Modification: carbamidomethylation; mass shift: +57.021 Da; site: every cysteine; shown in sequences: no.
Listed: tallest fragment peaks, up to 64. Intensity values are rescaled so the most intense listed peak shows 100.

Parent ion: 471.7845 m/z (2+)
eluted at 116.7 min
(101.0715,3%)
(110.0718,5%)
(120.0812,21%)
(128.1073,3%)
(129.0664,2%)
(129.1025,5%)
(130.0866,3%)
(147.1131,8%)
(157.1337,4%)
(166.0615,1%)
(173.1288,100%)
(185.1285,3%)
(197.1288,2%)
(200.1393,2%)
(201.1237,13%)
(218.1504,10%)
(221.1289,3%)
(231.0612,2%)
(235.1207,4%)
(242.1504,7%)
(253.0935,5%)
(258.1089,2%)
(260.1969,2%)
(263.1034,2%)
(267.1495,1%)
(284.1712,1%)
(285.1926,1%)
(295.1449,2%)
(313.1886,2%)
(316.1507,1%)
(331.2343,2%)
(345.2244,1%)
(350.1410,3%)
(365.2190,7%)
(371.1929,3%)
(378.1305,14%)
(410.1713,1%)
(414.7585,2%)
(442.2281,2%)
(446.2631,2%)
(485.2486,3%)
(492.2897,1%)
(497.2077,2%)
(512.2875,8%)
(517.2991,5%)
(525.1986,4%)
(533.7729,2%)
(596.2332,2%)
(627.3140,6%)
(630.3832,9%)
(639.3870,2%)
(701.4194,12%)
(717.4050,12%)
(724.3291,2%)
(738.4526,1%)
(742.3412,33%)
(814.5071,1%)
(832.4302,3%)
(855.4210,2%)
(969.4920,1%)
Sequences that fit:
  GALAIADALK (high, 99%)
Monoisotopic mass: 941.5546 Da
Precursor error: -0.1 ppm
Cleavages seen: 8 of 9
Peak assignments: 101.0715 a2 | 129.0664 b2 | 129.1025 y1-H2O | 130.0866 y1-NH3 | 147.1131 y1 | 242.1504 b3 | 260.1969 y2 | 285.1926 a4 | 313.1886 b4 | 331.2343 y3 | 446.2631 y4 | 517.2991 y5 | 630.3832 y6 | 701.4194 y7 | 814.5071 y8

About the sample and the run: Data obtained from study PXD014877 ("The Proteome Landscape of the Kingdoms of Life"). The digestion used trypsin. Spectra were acquired by HCD fragmentation; the instrument was Q Exactive.